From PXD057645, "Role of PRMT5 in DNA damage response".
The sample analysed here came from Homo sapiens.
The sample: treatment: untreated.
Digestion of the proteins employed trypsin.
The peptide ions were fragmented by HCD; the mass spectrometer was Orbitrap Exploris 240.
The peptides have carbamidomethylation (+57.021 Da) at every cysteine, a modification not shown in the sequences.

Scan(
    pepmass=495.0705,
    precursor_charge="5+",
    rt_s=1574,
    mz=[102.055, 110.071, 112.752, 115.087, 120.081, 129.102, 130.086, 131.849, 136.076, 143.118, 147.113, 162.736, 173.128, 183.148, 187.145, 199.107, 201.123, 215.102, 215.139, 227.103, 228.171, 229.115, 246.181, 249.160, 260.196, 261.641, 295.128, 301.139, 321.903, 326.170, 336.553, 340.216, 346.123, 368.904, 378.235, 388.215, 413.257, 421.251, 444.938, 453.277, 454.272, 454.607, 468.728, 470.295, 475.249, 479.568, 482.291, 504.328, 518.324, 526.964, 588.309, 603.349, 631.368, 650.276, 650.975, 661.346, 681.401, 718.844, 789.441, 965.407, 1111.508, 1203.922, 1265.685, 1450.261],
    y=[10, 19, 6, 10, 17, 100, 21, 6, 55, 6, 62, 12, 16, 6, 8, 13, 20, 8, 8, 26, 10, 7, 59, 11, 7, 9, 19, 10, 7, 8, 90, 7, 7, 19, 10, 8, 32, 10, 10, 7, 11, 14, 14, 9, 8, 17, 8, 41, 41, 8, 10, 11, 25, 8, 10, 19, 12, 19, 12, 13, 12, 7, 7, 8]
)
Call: IRRSPSKPLPEVTDEYKNDVK
Confidence: fairly confident
Alternative assignments: none found
Matched intensity: 47% | Bond coverage: 9 of 20 | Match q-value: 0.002 | Precursor neutral mass: 2470.316 Da | Stretches of unproven order: I1-K7, P8-L9, T13-Y16, N18-D19
Assigned peaks:
y(1)-18 129.102
y(1) 147.113
y(2) 246.181
imm. Y 136.076
b(9)(2+) 518.324
b(7)(2+) 413.257
b(11)(2+) 631.368
y(1)-17 130.086
y(12)(2+) 718.844
y(12)(3+) 479.568
b(12)(3+) 13C 454.607
b(12)(3+) 454.272
y(5) 603.349
b(11)(3+) 421.251
y(2)-18 228.171
imm. E 102.055
b(10)(3+) 378.235
int. PEV 326.170
y(4) 475.249
int. TDE 346.123